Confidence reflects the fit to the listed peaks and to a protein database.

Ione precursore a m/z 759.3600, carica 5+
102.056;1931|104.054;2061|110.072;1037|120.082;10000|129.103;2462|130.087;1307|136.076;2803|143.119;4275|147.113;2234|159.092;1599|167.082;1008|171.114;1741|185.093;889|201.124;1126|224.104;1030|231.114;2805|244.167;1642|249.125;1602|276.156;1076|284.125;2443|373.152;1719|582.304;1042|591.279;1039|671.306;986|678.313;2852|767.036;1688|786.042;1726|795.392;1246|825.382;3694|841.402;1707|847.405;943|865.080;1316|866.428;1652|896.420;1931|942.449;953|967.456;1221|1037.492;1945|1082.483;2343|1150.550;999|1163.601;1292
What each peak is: 147.113 y1+ +K | 276.156 y2+ +E | 591.279 y4+ +WE | 678.313 y5+ +S | 825.382 y6+ +F | 896.420 y7+ +A | 967.456 y8+ +A | 1082.483 y9+ +D | 671.306 b11++ | 1037.492 b17++ | 1150.550 b19++ +PQ[+0.9840] | 129.103 y1-H2O+ | 130.087 y1-NH3+ | 201.124 a2+ | 143.119 int. AV-CO | 167.082 int. PS-H2O | 171.114 int. AV | 185.093 int. PS | 284.125 int. PQ[+0.9840]G | 102.056 Imm-E | 110.072 Imm-H | 120.082 Imm-F | 159.092 Imm-W
Rank 1: LDTSRDGWHSWPIAHQWPQ[+0.9840]GPSAVDAAFSWEEK
ID confidence: 0.60
Other contenders: LDTSRDGWHSWPIAHQWPQGPSAVDAAFSWEEK picked at isotope +1 (0.25)
Protein match: Hemopexin (HPX, P02790)
Residues: 285-317
Observed mass: 3791.764 Da

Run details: Species sampled: Homo sapiens. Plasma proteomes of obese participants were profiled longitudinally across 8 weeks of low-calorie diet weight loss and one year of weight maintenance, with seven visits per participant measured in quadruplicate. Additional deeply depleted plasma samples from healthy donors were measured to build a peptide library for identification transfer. Conditions of this sample: material: blood plasma; clinical group: obesity; extract: undepleted plasma digest. Digestion: trypsin. Fragmented by HCD.